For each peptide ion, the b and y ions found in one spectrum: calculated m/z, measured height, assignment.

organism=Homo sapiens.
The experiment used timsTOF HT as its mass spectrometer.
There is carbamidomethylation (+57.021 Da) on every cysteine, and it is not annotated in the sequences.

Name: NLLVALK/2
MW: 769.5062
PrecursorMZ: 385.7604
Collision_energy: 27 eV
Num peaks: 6
228.134 789 b2
260.197 710 y2
331.234 552 y3
430.302 999 y4
543.386 933 y5
656.471 959 y6

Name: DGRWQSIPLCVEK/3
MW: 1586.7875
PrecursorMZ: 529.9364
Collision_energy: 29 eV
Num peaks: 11
329.157 358 b3
373.199 617 y6²⁺
375.224 382 y3
515.236 456 b4
535.254 900 y4
643.295 999 b5
648.339 641 y5
730.327 296 b6
745.391 518 y6
843.411 691 b7
858.475 629 y7

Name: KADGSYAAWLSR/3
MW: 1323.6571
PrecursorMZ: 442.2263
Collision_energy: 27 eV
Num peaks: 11
262.151 171 y2
315.166 309 b3
375.235 999 y3
459.220 142 b5
561.314 455 y4
622.283 245 b6
632.352 318 y5
693.320 411 b7
703.389 313 y6
764.357 656 b8
950.437 264 b9